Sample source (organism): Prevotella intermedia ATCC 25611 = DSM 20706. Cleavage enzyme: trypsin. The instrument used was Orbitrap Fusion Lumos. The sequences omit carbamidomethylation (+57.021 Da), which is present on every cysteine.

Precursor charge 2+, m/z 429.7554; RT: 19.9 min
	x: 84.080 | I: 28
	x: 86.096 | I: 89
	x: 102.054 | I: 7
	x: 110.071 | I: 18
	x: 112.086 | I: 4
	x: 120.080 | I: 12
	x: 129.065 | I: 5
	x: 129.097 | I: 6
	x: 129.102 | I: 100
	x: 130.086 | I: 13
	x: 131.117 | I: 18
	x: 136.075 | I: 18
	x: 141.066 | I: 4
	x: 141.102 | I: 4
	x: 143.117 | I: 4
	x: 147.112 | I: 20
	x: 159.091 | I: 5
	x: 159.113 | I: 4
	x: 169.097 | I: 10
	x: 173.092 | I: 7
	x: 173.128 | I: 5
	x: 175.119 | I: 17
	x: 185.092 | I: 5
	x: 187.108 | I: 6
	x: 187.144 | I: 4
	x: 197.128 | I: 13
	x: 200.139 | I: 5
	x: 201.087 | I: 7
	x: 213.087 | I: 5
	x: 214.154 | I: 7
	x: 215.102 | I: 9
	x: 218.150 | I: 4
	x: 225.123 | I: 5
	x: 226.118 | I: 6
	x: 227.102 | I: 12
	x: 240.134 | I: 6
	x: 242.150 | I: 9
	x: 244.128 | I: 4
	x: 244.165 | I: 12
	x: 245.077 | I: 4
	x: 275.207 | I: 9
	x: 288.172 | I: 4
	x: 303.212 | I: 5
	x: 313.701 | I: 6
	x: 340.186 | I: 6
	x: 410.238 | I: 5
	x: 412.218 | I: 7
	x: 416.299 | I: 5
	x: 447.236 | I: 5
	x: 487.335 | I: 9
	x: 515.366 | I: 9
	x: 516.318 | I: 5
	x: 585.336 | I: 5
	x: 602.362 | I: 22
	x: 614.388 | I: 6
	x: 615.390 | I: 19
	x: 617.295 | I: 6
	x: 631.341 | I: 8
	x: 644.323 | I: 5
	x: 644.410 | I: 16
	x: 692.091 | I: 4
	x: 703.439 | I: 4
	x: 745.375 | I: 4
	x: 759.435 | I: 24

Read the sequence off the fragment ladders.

The 2+ precursor at m/z 429.7554 corresponds to a neutral mass of 857.496 Da.

Beginning at water plus a proton (19.018), read the y ions from the C-terminus:
y1 147.112: +128.094 = K
y2 303.212: +156.100 = R
y3 416.299: +113.087 = L/I
y4 515.366: +99.067 = V
y5 644.410: +129.044 = E
y6 759.435: +115.025 = D
From the last y ion to the intact peptide (MH+): 99.07 = V

This spectrum was matched to VDEVIRK, which has a computed mass of 857.497 Da. The ladders do not distinguish L from I.

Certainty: confident, 99%
Interpreted peaks:
mz,ion
147.11,y1 +K
303.21,y2 +R
416.30,y3 +I
515.37,y4 +V
644.41,y5 +E
759.44,y6 +D
215.10,b2 +VD
129.10,y1-H2O
130.09,y1-NH3
313.70,y5-H2O++
187.11,a2
84.08,K-NH3 immonium
86.10,L/I immonium
102.05,E immonium
112.09,R-NH3 immonium